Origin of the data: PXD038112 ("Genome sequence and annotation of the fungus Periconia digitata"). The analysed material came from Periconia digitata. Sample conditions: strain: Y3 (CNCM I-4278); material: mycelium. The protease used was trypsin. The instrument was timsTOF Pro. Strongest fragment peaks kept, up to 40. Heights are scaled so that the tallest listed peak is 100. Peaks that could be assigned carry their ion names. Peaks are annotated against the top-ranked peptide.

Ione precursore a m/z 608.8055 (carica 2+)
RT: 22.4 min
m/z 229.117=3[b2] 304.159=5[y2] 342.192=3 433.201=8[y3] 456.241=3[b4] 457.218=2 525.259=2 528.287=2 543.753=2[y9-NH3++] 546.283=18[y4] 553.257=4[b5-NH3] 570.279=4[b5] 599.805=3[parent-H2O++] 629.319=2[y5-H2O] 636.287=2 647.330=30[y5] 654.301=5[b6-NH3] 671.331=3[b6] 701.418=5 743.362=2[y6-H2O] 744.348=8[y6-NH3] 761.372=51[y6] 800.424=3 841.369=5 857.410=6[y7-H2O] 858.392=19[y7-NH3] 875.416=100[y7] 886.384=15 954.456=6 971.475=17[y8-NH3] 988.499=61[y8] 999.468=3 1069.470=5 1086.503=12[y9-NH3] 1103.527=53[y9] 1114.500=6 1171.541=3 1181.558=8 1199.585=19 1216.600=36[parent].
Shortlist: {"IDINNTLEER": "99%"}
Elemental formula: C50H85N15O20
Calculated mass: 1215.6095 Da
Precursor error: -10.7 ppm
Intensity explained: 84%
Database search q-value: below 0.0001
Protein's organism: Periconia digitata
Measured neutral mass: 1215.596 Da
Stretches of unproven order: E9-R10